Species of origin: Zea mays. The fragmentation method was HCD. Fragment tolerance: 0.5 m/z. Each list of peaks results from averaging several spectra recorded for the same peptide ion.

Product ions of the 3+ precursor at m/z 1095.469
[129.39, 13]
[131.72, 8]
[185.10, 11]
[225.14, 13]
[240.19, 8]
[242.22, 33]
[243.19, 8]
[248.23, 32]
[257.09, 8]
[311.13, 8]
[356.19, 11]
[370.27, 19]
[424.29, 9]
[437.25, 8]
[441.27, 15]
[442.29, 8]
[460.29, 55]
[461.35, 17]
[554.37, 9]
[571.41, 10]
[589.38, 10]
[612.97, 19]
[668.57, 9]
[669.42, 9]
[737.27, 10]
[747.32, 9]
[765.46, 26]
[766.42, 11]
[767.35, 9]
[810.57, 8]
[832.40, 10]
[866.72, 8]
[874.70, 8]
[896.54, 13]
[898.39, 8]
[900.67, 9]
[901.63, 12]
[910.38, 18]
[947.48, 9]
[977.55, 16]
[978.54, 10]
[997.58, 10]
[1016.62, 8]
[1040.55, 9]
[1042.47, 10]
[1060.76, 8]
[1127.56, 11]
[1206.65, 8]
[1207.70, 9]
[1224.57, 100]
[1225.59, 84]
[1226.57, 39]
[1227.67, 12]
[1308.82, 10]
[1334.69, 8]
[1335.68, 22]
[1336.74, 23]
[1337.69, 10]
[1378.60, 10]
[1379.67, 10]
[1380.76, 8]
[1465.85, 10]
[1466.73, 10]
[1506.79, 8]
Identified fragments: 248.23 is y2 +TK | 460.29 is y4 +PD | 589.38 is y5 +E | 896.54 is y7 +C[+57.0215]F | 1040.55 is y9 +GS | 1127.56 is y10 +S | 1224.57 is y11 +P | 612.97 is y11 2+ | 1466.73 is y13 +IQ[+0.9840] | 1308.82 is y24 2+ | 242.22 is b2 +LQ | 370.27 is b3 +Q | 441.27 is b4 +A | 554.37 is b5 +L | 669.42 is b6 +D | 832.40 is b7 +Y | 874.70 is b16 2+ | 571.41 is y5-H2O | 1206.65 is y11-H2O | 1335.68 is y12-H2O | 225.14 is b2-NH3 | 424.29 is b4-NH3 | 461.35 is y4 isotope | 1225.59 is y11 isotope
Likeliest peptide: LQQALDYAC[+57.0215]GHGADC[+57.0215]SAIQ[+0.9840]PSGSC[+57.0215]FEPDTK
Est. probability: 0.99
Mods: carbamidomethylation on C9, carbamidomethylation on C15, deamidation on Q19 and carbamidomethylation on C24
Molecular formula: C136H206N38O51S3
Theoretical neutral mass: 3283.3856 Da
Order not shown by the fragments: L1-Q2, A8-S16, I18-Q19, G22-S23, C24-F25, P27-D28, T29-K30